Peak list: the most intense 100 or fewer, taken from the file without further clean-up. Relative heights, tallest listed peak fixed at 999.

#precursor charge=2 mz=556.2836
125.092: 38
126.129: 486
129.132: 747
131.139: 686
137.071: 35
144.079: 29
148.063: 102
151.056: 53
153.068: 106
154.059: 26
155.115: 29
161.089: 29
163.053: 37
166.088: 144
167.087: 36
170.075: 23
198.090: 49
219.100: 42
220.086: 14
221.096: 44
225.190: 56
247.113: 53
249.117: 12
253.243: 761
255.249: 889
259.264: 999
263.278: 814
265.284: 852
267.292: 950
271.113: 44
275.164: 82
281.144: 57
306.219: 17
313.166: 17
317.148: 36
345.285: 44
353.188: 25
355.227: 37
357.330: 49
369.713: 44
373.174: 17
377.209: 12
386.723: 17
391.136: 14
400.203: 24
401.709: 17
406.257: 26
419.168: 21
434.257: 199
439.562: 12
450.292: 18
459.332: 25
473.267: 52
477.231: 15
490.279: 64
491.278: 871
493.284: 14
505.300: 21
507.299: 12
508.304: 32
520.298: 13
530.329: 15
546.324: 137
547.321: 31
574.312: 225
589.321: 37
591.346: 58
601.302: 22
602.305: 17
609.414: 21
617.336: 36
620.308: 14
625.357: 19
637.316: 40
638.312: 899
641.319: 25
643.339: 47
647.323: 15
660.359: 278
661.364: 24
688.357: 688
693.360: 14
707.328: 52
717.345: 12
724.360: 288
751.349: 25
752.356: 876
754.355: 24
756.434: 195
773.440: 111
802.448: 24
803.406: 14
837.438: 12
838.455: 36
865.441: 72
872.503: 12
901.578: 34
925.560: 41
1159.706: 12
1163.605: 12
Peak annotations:
126.129	tag reporter
129.132	tag reporter
131.139	tag reporter
148.063	y1
434.257	b1
473.267	b2-H2O
491.278	b2
574.312	b3-CH4SO
620.308	b3-H2O
638.312	b3
688.357	b4-CH4SO
724.360	a4
752.356	b4
865.441	b5
Possible peptides:
1. [+304.2071]-EGM[+15.9949]NIVE (98%)
Molecular formula: C40[13C]7H79N9[15N]2O17S
Monoisotopic mass: 1110.5552 Da
Mass error: -2.3 ppm
Bond coverage: 6 of 6
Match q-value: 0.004
Measured neutral mass: 1110.553 Da
Order not shown by the fragments: none

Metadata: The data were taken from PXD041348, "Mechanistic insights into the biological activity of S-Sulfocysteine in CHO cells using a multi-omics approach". Biological source: Cricetulus griseus. Sample details: run type: fraction series; strain: CHO-K1 GS; material: cells; extract: tryptic peptides, high pH reversed-phase fraction; fraction: fraction 1. Peptides were produced with trypsin as the protease. The peptides were measured on timsTOF Pro.